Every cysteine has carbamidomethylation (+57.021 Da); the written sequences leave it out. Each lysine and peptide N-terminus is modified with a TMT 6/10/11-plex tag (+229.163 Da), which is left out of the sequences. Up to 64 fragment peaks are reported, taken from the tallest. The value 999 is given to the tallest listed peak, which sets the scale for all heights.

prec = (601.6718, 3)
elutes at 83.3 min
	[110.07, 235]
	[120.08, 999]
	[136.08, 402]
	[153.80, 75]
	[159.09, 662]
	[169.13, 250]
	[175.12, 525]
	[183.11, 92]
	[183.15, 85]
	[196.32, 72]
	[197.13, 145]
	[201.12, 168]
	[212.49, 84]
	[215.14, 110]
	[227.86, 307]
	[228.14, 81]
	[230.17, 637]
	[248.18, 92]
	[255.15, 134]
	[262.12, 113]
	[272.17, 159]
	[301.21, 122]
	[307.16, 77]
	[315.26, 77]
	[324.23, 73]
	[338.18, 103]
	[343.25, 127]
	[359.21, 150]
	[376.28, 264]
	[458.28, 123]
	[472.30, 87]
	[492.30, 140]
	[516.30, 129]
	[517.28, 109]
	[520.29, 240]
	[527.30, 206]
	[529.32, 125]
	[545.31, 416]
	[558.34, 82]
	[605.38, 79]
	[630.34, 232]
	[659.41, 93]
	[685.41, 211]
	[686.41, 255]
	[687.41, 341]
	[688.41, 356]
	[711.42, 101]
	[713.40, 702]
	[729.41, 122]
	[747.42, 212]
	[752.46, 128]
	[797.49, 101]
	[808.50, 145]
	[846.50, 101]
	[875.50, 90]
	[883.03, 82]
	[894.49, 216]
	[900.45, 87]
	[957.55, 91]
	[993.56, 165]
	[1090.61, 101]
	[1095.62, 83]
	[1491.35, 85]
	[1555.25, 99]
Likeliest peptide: EVSPAPVFNIFTPR (near certain, 99%)
Chemical formula: C82[13C]4H132N19[15N]O22
Theoretical neutral mass: 1801.9930 Da
Error: +0.3 ppm
Intensity explained: 43%
Bonds covered: 10 of 13
Protein match: LD43863p (Dmel\CG4497, Q9VM36)
Protein's organism: Drosophila melanogaster
Precursor neutral mass: 1801.994 Da
Order taken from the database: P4-A5, N9-I10, F11-T12
Peak annotations:
y1	175.12
y2	272.17
y4	520.29
y6	747.42
y7	894.49
y8	993.56
y9	1090.61
b1	359.21
b2	458.28
b3	545.31
b5	713.40
y2-17	255.15
y6-18	729.41
b3-18	527.30
a5	685.41
imm. F	120.08
intact tag	230.17

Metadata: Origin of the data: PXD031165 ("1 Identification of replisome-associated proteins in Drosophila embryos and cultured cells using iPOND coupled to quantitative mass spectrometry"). Sample from Drosophila melanogaster. Experimental condition: extract: iPOND streptavidin pull-down of EdU-labelled nascent chromatin; multiplexed conditions: EdU pulse and thymidine chase replicates. Digestion: trypsin. Fragmentation mode: HCD.